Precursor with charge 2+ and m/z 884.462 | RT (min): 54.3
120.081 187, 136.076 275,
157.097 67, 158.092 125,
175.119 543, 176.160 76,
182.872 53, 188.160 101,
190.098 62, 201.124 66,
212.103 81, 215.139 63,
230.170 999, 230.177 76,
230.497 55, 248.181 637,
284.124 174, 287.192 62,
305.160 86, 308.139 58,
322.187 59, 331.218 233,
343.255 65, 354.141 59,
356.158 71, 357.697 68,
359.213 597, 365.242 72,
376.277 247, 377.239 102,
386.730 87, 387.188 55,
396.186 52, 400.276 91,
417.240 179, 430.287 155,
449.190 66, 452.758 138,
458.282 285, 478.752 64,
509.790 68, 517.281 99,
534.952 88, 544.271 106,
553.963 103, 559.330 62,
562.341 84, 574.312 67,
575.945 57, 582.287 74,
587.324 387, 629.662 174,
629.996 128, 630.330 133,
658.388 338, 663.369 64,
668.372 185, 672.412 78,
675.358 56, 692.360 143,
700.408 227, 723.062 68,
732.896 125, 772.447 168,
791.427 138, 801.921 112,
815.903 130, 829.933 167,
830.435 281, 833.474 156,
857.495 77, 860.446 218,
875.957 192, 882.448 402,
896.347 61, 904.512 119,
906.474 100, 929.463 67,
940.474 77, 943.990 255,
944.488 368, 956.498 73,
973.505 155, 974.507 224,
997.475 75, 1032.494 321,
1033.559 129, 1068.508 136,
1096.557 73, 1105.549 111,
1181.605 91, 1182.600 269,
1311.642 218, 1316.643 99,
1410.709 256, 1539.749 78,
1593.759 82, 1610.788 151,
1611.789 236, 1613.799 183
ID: (+229.16)-EVELADSMQTLFR (confidence 0.99)
Theoretical neutral mass: 1766.9076 Da
Explained intensity: 32%
Bonds covered: 9 of 12
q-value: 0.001
Source protein: Neurofibromin (Nf1, P97526)
Position in protein: 1266-1278
Protein's organism: Rattus norvegicus
Ion assignments:
  120.081 imm. F
  158.092 y1-NH3
  175.119 y1
  230.170 whole tag
  305.160 y2-NH3
  322.187 y2
  331.218 a1
  359.213 b1
  387.188 LADS internal
  430.287 a2
  458.282 b2
  559.330 a3
  587.324 b3
  672.412 a4
  700.408 b4
  882.448 y7
  973.505 b7
  997.475 y8
  1068.508 y9
  1181.605 y10

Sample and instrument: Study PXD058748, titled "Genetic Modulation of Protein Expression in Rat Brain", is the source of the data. Material from Rattus norvegicus was analysed. The digestion used trypsin. Instrument and fragmentation method: Orbitrap Fusion, HCD.